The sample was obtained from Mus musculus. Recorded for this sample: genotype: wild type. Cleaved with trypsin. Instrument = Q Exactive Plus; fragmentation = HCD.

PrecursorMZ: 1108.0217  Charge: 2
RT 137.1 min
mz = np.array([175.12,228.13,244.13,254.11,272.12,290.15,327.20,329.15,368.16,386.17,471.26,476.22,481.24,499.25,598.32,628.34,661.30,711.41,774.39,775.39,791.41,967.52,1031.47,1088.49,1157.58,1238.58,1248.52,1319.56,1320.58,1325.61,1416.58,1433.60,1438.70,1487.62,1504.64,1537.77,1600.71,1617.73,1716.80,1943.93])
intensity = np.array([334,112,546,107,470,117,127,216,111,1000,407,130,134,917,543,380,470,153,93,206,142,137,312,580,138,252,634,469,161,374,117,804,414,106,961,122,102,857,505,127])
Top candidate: (cam)-DVGGIVLANAC(cam)GPC(cam)IGQWDR
Match probability: 0.60
Not ruled out: D(cam)VGGIVLANAC(cam)GPC(cam)IGQWDR (0.10)
These differ only in where the modification sits.
Precursor neutral mass: 2214.029 Da
Interpreted peaks (top candidate):
ion	m/z
b4	386.17
y13	1504.64
b5	499.25
y14	1617.73
y12	1433.60
y10	1248.52
y9	1088.49
a2	244.13
b6	598.32
y15	1716.80
y5	661.30
b2	272.12
y11	1319.56
a5	471.26
y1	175.12
y8	1031.47
b3	329.15
b7	711.41
b10	967.52
b5-18	481.24
y3	476.22
y18	1943.93
internal VGGI	327.20
y2	290.15
y12-17	1416.58
internal GGI	228.13
b4-18	368.16
b2-18	254.11
y13-17	1487.62
y14-17	1600.71
y6	774.39